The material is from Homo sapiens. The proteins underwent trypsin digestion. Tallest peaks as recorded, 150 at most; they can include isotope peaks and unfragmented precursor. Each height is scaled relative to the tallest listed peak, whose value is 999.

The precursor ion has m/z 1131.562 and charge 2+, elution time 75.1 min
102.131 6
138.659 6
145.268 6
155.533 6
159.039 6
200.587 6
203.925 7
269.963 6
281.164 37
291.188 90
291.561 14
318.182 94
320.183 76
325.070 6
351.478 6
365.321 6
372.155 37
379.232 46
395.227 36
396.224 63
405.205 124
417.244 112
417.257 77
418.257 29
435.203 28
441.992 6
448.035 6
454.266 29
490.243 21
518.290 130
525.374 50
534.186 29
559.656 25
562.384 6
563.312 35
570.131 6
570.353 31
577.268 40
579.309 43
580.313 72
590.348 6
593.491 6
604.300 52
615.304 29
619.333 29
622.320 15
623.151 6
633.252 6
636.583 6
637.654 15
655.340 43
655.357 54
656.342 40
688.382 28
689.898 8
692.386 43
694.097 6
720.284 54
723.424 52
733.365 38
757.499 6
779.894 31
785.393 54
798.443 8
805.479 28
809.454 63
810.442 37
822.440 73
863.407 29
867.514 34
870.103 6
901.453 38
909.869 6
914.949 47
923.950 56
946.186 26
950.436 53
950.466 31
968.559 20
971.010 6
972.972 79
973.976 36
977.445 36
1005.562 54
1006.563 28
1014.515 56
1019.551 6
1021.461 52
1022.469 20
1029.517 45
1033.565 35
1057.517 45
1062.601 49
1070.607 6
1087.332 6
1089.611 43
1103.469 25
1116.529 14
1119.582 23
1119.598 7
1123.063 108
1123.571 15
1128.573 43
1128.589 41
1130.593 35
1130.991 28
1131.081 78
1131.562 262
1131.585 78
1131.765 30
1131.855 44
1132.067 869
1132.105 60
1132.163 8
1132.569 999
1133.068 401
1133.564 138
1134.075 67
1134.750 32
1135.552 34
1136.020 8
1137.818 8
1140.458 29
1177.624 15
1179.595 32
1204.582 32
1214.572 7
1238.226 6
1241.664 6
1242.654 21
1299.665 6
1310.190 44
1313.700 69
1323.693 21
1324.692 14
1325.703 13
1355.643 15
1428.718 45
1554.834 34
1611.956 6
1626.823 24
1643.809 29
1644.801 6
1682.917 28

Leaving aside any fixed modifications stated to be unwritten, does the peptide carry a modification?
Affirmative: carbamidomethylation on the N-terminus and carbamidomethylation on C11.

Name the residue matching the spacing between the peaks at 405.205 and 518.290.
The residue matching the gap of 113.085 is leucine or isoleucine (L/I), residue mass 113.084.

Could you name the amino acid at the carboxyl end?
Arginine, symbol R.

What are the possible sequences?
  [Carbamidomethyl]-FLVMASEDALC[Carbamidomethyl]TVLHLTER | 0.85

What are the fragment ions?
1131.56 -> prec 2+, 518.29 -> y4, 405.21 -> y3, 417.24 -> b3, 1123.06 -> prec-NH3 2+, 318.18 -> b2, 972.97 -> y17 2+, 655.36 -> y5, 950.44 -> b8, 1021.46 -> b9, 914.95 -> y16-NH3 2+, 1029.52 -> y18 2+, 1128.59 -> y9, 867.51 -> y7, 619.33 -> b5, 1643.81 -> y14, 1022.47 -> b9 13C, 968.56 -> y8, 1123.57 -> prec-NH3 2+ 13C, 1116.53 -> b10-H2O, 1241.66 -> y10, 1644.80 -> y14 13C

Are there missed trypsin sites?
It has none.